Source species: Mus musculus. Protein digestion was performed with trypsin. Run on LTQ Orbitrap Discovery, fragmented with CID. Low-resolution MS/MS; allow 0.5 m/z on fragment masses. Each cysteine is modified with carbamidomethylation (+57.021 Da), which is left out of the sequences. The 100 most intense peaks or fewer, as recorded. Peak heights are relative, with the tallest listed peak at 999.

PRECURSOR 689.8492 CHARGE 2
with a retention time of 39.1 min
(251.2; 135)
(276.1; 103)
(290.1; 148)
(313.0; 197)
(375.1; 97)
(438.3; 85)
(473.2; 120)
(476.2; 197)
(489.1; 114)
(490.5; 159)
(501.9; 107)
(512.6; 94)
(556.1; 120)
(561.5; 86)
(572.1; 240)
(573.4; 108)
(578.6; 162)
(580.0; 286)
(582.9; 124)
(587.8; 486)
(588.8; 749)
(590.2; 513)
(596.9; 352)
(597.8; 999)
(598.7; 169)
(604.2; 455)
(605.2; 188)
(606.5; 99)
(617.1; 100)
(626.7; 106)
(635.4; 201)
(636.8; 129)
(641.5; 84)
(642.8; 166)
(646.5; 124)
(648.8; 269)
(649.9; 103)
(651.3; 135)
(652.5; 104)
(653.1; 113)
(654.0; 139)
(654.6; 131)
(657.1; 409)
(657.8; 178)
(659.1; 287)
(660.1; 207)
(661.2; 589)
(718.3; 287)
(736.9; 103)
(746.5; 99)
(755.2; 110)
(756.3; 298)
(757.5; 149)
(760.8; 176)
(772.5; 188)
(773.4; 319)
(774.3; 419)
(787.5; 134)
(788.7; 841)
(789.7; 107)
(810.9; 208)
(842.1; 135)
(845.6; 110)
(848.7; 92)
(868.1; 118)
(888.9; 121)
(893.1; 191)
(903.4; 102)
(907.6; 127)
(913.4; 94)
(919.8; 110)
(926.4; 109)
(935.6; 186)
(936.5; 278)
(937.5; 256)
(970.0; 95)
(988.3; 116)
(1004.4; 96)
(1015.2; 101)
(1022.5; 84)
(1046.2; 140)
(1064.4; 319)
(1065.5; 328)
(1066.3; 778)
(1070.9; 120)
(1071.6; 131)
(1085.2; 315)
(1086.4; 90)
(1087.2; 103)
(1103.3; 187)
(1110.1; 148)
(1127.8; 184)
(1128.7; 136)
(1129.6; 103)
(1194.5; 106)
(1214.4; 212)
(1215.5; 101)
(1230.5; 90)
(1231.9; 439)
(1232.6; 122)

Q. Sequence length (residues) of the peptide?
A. A total of 12 residues.

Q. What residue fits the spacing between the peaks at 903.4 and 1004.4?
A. Subtraction gives 101.0, which matches the residue mass of threonine (T) (101.0).

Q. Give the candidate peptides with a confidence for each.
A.
#1 ALQEM(diox)LANTVEK, probability 0.90

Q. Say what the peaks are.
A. y2 = 276.1; b3 = 313.0; y3 = 375.1; y4 = 476.2; y5 = 590.2; y10++ = 597.8; y6 = 661.2; b6 = 718.3; y7-H2O = 756.3; y7 = 774.3; b8 = 903.4; b9 = 1004.4; y9 = 1066.3; y10 = 1194.5

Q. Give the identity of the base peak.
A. m/z 597.8: y10++, the last 10 residues (QEMLANTVEK), charge 2+.

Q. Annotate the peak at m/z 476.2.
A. Ion y4 is the peak at m/z 476.2: the last 4 residues (TVEK), charge 1+.